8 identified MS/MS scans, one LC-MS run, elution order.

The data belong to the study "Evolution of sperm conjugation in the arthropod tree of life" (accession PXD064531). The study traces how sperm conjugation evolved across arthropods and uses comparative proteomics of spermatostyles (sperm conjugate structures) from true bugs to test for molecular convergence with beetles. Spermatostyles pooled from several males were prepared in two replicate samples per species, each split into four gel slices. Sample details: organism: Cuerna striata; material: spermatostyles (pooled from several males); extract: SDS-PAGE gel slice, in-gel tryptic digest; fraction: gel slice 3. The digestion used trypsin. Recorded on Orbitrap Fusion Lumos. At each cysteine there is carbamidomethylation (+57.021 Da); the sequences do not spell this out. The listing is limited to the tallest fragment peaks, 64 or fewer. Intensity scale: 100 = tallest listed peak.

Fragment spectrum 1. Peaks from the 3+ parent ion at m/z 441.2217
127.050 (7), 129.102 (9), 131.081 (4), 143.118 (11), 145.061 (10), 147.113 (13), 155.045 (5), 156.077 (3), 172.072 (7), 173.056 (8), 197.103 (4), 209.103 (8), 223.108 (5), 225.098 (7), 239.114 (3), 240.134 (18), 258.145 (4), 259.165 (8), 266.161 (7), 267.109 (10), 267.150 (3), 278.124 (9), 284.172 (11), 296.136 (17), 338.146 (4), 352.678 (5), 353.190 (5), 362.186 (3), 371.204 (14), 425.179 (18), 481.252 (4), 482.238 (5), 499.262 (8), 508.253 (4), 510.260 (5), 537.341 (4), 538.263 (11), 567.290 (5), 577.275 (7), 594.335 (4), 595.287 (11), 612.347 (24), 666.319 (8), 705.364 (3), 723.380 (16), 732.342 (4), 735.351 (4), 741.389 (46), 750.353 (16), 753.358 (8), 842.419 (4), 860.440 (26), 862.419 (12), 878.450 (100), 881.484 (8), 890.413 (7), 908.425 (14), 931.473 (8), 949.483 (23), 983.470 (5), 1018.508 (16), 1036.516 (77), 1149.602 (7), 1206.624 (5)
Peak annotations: 878.450 is y7, 1036.516 is y9, 741.389 is y6, 860.440 is y7-H2O, 612.347 is y5, 949.483 is y8, 425.179 is internal SAHE, 296.136 is internal SAH, 1018.508 is y9-H2O, 723.380 is y6-H2O, 371.204 is y3, 147.113 is y1, 284.172 is y2, 145.061 is a2, 267.109 is internal HE, 129.102 is y1-H2O, 278.124 is internal SAH-H2O, 931.473 is y8-H2O, 173.056 is b2, 209.103 is internal AH, 499.262 is y4, 1149.602 is y10, 225.098 is internal SH, 266.161 is y2-H2O, 1206.624 is y11, 482.238 is y4-NH3, 155.045 is b2-H2O, 353.190 is y3-H2O, 508.253 is internal HELQ, 338.146 is internal AHE, 258.145 is a3, 594.335 is y5-H2O, 481.252 is y4-H2O, 197.103 is internal SH-CO, 239.114 is internal HE-CO
Best candidate: DGISAHELQSHK
Certainty: near certain, 99%
Alternative assignments: -
Elemental formula: C55H88N18O20
Calculated monoisotopic mass: 1320.6422 Da
Share of listed intensity explained: 72%

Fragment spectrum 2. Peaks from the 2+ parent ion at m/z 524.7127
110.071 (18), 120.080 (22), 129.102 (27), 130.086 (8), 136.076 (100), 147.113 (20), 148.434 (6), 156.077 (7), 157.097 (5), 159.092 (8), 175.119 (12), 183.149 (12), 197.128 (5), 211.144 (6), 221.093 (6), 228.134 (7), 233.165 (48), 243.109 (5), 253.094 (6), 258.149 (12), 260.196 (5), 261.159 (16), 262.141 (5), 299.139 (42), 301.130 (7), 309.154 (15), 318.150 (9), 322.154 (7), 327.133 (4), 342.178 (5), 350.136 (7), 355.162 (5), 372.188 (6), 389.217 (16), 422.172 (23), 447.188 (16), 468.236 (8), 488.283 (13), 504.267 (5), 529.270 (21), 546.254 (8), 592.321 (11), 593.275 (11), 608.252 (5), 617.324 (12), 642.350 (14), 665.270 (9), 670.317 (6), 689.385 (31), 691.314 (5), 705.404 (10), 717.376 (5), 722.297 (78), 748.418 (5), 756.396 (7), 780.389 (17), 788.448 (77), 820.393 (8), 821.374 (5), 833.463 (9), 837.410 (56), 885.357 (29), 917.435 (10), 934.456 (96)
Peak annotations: 136.076 is Imm-Y, 722.297 is y6, 299.139 is a2, 885.357 is y7, 129.102 is y1-H2O, 422.172 is y3, 147.113 is y1, 665.270 is y5, 159.092 is Imm-W, 130.086 is y1-NH3, 301.130 is internal GGW, 608.252 is y4, 262.141 is y2, 327.133 is b2
Best candidate: YYGGWCDK
Certainty: near certain, 99%
Alternative assignments: -
Elemental formula: C48H61N11O14S
Calculated monoisotopic mass: 1047.4120 Da
Share of listed intensity explained: 33%

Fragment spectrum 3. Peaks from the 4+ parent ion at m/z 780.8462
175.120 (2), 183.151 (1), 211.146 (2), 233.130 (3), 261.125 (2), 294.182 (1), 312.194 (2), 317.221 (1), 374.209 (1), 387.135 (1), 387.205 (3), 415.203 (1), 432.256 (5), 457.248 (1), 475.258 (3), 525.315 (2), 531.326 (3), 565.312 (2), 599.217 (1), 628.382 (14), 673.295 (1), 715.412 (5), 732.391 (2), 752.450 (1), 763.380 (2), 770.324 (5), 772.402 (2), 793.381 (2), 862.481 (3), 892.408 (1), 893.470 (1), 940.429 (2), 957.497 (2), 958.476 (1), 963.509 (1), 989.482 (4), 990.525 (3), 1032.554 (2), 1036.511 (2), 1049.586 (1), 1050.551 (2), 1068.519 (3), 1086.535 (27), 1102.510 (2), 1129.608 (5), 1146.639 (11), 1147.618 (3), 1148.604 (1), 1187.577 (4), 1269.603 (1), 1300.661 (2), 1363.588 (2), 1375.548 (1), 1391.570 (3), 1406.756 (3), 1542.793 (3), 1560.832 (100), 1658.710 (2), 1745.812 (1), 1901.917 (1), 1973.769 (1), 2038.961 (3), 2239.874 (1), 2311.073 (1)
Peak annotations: 628.382 is y6, 715.412 is y7, 432.256 is y4, 1129.608 is y11-H2O, 1147.618 is y11, 862.481 is y8, 531.326 is y5, 2038.961 is y18, 565.312 is y11-H2O++, 175.120 is y1, 1050.551 is y10, 1032.554 is y10-H2O, 1745.812 is y16, 963.509 is y9, 1269.603 is y22++, 1973.769 is b16, 1901.917 is y17, 1375.548 is b11
Best candidate: SDCGYPECIHRPPDCEPSTFSPVTGVR
Certainty: near certain, 99%
Alternative assignments: -
Elemental formula: C131H198N38O45S3
Calculated monoisotopic mass: 3119.3535 Da
Share of listed intensity explained: 20%

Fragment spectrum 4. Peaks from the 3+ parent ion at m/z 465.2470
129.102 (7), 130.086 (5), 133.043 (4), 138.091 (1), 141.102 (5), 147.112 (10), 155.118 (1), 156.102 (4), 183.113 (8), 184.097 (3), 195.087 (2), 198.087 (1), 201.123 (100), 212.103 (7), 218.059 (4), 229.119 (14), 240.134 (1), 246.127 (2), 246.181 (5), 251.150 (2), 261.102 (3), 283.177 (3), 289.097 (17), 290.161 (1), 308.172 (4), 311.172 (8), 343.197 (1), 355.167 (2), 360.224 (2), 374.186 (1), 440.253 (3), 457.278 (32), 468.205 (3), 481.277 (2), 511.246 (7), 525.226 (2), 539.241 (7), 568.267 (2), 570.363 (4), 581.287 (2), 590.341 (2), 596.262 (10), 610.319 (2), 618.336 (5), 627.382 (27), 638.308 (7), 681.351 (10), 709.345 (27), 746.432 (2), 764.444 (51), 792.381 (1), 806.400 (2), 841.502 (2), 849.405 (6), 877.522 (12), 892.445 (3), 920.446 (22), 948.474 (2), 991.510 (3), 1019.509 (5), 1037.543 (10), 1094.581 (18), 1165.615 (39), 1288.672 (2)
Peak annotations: 201.123 is a2, 764.444 is y7, 1165.615 is y11, 457.278 is y4, 627.382 is y6, 1094.581 is y10, 289.097 is internal AGC, 229.119 is b2, 877.522 is y8, 1037.543 is y9, 147.112 is y1, 311.172 is internal PNV, 212.103 is internal PN, 129.102 is y1-H2O, 246.181 is y2, 130.086 is y1-NH3, 133.043 is Imm-C(cam), 218.059 is internal GC, 570.363 is y5, 308.172 is internal IHG, 468.205 is internal GCIH, 440.253 is y4-NH3, 360.224 is y3, 251.150 is internal IH, 195.087 is internal HG, 343.197 is y3-NH3
Best candidate: DLAGCIHGLPNVK
Certainty: near certain, 99%
Alternative assignments: -
Elemental formula: C60H100N18O18S
Calculated monoisotopic mass: 1392.7184 Da
Share of listed intensity explained: 69%

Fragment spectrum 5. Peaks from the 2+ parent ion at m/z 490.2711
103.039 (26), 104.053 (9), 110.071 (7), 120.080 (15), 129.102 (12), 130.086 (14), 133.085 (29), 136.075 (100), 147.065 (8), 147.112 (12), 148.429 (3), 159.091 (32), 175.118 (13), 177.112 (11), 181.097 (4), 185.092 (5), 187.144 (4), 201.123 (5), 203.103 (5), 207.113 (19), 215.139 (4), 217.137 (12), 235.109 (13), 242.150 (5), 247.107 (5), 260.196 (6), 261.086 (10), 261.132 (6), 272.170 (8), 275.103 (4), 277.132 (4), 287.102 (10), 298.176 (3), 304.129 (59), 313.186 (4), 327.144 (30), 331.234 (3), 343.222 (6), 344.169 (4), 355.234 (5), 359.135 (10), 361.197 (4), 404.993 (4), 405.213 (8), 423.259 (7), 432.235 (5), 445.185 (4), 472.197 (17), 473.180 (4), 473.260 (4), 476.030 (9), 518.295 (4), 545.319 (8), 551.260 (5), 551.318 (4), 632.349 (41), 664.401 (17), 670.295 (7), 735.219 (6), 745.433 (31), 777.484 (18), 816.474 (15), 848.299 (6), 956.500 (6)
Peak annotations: 136.075 is Imm-Y, 632.349 is y5, 159.091 is Imm-W, 745.433 is y6, 207.113 is a2, 816.474 is y7, 235.109 is b2, 175.118 is y1, 545.319 is y4, 432.235 is y3, 344.169 is y2-NH3, 361.197 is y2
Best candidate: YAISIAWR
Certainty: near certain, 99%
Alternative assignments: -
Elemental formula: C47H70N12O11
Calculated monoisotopic mass: 978.5287 Da
Share of listed intensity explained: 37%

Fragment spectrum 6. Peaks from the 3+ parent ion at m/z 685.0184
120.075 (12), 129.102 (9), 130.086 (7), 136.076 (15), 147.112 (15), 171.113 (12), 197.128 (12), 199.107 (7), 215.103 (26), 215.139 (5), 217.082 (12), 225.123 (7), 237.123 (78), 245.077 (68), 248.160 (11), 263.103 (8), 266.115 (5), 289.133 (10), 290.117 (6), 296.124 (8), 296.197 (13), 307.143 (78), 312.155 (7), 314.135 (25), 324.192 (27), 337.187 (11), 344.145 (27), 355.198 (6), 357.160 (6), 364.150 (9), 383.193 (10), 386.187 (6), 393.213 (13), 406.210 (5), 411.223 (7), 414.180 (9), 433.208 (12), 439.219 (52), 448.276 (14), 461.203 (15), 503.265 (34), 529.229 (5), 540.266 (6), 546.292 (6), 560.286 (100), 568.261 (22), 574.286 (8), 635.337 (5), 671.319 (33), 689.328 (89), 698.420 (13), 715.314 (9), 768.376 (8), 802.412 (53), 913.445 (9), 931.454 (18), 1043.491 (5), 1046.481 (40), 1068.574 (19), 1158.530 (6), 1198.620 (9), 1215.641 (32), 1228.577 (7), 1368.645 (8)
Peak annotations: 237.123 is a2, 1215.641 is y10, 1068.574 is y9, 136.076 is Imm-Y, 147.112 is y1, 448.276 is y4, 698.420 is y6, 248.160 is y2, 1198.620 is y10-NH3, 129.102 is y1-H2O, 130.086 is y1-NH3
Best candidate: TYPTDFLFNQQHISLTK
Certainty: very likely, 90%
Alternative assignments: -
Elemental formula: C95H141N23O28
Calculated monoisotopic mass: 2052.0316 Da
Share of listed intensity explained: 18%

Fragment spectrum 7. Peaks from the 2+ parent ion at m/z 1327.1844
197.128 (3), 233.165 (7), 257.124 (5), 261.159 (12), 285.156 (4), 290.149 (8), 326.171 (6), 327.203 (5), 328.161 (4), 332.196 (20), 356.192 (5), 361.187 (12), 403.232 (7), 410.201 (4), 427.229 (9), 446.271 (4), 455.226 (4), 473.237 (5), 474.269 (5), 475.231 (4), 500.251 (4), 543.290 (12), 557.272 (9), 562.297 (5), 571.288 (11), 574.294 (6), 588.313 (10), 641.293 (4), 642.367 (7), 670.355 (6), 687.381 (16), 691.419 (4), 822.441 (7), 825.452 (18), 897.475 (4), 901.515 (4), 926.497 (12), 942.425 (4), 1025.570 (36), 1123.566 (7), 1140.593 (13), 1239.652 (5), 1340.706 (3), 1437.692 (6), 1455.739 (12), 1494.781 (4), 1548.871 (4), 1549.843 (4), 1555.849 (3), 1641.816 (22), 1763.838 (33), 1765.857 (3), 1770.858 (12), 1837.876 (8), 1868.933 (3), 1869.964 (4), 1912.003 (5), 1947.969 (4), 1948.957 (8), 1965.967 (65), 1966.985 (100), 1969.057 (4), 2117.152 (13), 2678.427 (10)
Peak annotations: 1966.985 is y18, 1025.570 is y10, 1641.816 is y15, 332.196 is b3, 825.452 is y8, 687.381 is b7, 1140.593 is y11, 361.187 is internal FAAA, 926.497 is y9, 261.159 is b2, 1455.739 is y14, 1770.858 is y16, 571.288 is b6-NH3, 588.313 is b6, 290.149 is internal FAA, 1948.957 is y18-H2O, 233.165 is a2, 1123.566 is y11-NH3, 403.232 is b4, 326.171 is internal PVE, 670.355 is b7-NH3, 474.269 is b5, 257.124 is internal AAN, 356.192 is internal AANV, 473.237 is y5, 1239.652 is y12, 446.271 is a5, 641.293 is internal PVEWE, 328.161 is internal AAAN, 455.226 is y5-H2O, 285.156 is internal ANV, 197.128 is internal VP
Best candidate: IFAAANVPVEWESVDVTPVRGPDGK
Certainty: near certain, 99%
Alternative assignments: -
Elemental formula: C120H185N31O37
Calculated monoisotopic mass: 2652.3548 Da
Share of listed intensity explained: 60%

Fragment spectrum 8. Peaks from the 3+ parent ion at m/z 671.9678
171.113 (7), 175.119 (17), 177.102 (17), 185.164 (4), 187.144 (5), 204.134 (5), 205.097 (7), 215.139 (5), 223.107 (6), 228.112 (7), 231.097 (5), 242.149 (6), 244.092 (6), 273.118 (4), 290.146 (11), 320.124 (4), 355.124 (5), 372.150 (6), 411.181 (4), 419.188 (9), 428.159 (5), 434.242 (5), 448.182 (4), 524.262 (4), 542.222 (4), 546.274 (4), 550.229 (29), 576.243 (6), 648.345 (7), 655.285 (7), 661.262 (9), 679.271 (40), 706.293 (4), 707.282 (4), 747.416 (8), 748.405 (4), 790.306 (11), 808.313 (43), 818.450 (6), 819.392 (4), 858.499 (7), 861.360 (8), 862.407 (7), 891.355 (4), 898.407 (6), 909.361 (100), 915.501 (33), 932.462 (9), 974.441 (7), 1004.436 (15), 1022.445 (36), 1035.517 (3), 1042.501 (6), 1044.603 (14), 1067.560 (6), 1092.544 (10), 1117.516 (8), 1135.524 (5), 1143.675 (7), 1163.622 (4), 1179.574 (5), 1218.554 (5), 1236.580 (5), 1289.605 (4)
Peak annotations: 909.361 is y7, 808.313 is y6, 679.271 is y5, 1022.445 is y8, 550.229 is y4, 177.102 is a2, 175.119 is y1, 1004.436 is y8-H2O, 290.146 is y2, 790.306 is y6-H2O, 661.262 is y5-H2O, 419.188 is y3, 861.360 is b8-H2O, 1117.516 is y9-H2O, 974.441 is b9-H2O, 205.097 is b2, 244.092 is internal DQ, 372.150 is internal DQQ, 576.243 is b5, 1236.580 is y10, 215.139 is internal TL, 187.144 is internal TL-CO, 1135.524 is y9, 231.097 is internal TE, 891.355 is y7-H2O, 707.282 is b6, 273.118 is y2-NH3, 448.182 is b4, 1289.605 is y11-H2O, 320.124 is b3
Best candidate: GFDQQMATLLTEEMEDR
Certainty: near certain, 99%
Alternative assignments: -
Elemental formula: C83H132N22O32S2
Calculated monoisotopic mass: 2012.8819 Da
Share of listed intensity explained: 66%